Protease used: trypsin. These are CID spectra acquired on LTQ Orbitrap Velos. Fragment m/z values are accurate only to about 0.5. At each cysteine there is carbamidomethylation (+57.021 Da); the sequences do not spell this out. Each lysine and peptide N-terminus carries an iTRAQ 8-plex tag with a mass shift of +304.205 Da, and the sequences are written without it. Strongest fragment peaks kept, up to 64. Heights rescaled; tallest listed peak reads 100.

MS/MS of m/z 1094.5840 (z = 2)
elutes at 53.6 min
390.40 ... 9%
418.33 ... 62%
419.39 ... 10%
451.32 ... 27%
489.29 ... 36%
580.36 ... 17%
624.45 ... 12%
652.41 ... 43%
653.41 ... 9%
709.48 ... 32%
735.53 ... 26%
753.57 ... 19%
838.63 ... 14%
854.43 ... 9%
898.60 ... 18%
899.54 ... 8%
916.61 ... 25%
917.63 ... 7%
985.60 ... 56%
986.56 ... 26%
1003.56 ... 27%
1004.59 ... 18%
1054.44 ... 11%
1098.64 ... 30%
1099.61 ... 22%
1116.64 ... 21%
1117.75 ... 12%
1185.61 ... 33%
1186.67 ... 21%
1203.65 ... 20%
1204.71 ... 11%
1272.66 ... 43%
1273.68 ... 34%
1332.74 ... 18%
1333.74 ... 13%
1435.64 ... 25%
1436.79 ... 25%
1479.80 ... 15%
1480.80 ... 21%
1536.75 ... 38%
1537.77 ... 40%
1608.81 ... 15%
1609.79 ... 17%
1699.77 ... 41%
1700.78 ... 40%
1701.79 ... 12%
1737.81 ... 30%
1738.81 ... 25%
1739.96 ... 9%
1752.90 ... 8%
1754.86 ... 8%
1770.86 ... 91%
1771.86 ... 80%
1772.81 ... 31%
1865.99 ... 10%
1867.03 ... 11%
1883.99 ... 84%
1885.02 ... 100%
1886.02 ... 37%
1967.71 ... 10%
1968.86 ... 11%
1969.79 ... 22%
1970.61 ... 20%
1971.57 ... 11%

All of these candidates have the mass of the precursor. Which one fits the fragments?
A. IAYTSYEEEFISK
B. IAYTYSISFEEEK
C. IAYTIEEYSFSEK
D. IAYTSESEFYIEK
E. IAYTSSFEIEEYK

Best fit: B

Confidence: 99%
Peak identities:
ion	m/z
y_1	451.32
y_2	580.36
y_3	709.48
y_4	838.63
y_5	985.60
y_7	1185.61
y_8	1272.66
y_9	1435.64
y_10	1536.75
y_11	1699.77
y_12	1770.86
b_1	418.33
b_2	489.29
b_3	652.41
b_4	753.57
b_5	916.61
b_6	1003.56
b_7	1116.64
b_8	1203.65
b_10	1479.80
b_11	1608.81
b_12	1737.81
y_6-H2O	1054.44
y_12-H2O	1752.90
b_4-H2O	735.53
b_5-H2O	898.60
b_7-H2O	1098.64
b_9-H2O	1332.74
a_1	390.40
a_3	624.45
b_1 13C	419.39
b_3 13C	653.41
b_5-H2O 13C	899.54
b_5 13C	917.63
y_5 13C	986.56
b_6 13C	1004.59
b_7-H2O 13C	1099.61
b_7 13C	1117.75
y_7 13C	1186.67
b_8 13C	1204.71
y_8 13C	1273.68
b_9-H2O 13C	1333.74
y_9 13C	1436.79
y_10 13C	1537.77
b_11 13C	1609.79
y_11 13C	1700.78
b_12 13C	1738.81
y_12 13C	1771.86